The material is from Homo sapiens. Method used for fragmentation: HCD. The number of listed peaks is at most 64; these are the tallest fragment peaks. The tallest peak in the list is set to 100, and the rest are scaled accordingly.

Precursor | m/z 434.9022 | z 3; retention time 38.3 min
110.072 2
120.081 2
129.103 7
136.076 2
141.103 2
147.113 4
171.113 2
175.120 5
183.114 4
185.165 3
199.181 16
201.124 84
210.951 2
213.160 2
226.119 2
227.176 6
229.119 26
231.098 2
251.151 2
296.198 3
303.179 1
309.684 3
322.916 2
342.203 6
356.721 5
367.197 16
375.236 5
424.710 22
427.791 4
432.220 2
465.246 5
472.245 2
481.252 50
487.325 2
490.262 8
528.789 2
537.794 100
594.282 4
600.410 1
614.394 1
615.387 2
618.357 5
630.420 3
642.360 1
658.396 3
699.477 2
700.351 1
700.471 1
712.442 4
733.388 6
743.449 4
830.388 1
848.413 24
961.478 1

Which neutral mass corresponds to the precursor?
1301.685 Da, i.e. (m/z − 1.00728) × 3.

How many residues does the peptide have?
11 residues long.

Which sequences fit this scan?
DLLIDDKDTVR (almost certain)

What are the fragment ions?
175.12 y1, 375.24 y3, 490.26 y4, 618.36 y5, 309.68 y5++, 733.39 y6, 367.20 y6++, 848.41 y7, 424.71 y7++, 481.25 y8++, 537.79 y9++, 229.12 b2, 342.20 b3, 528.79 y9-H2O++, 201.12 a2, 199.18 int. LL-CO, 227.18 int. LL

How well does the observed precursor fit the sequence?
Expected m/z 434.9015; deviation +1.6 ppm.

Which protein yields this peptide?
5'(3')-deoxyribonucleotidase, cytosolic type (NT5C, Q8TCD5), residues 140 to 150.

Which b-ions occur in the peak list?
b2 and b3.